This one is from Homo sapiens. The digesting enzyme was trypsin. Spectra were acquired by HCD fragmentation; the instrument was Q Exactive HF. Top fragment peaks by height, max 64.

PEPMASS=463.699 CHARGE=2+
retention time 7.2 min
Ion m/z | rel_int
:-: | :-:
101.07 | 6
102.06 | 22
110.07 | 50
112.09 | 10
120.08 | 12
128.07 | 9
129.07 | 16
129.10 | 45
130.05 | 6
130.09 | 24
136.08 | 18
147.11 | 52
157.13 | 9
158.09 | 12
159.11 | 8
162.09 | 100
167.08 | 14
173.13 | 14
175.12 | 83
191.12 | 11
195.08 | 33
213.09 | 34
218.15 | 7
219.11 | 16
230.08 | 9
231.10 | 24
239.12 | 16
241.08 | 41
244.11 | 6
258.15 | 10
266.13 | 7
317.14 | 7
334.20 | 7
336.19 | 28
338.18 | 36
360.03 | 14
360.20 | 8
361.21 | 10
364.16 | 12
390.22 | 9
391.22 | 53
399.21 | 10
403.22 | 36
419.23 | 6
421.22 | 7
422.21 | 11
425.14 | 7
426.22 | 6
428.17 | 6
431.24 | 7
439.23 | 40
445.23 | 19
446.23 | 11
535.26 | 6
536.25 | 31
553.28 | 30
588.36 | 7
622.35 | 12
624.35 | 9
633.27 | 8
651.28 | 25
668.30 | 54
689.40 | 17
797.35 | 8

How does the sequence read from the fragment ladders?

The 2+ precursor at m/z 463.699 corresponds to a neutral mass of 925.383 Da.

y ions in order from the C-terminus, measured from water plus a proton (19.018):
y1 175.12: +156.10 = R
y2 338.18: +163.06 = Y
y3 439.23: +101.05 = T
y4 553.28: +114.05 = N
y5 668.30: +115.02 = D
y6 797.35: +129.05 = E
Whole peptide (MH+) minus the last y ion: 129.04 = E

It matches EEDNTYR, which is 925.378 Da by calculation.

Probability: 99%
Explained peaks: 175.12 [y1]; 668.30 [y5]; 241.08 [b2-H2O]; 439.23 [y3]; 338.18 [y2]; 536.25 [y4-NH3]; 553.28 [y4]; 651.28 [y5-NH3]; 231.10 [a2]; 102.06 [a1]; 136.08 [imm(Y)]; 158.09 [y1-NH3]; 112.09 [imm(R-NH3)]; 797.35 [y6]; 421.22 [y3-H2O]; 535.26 [y4-H2O]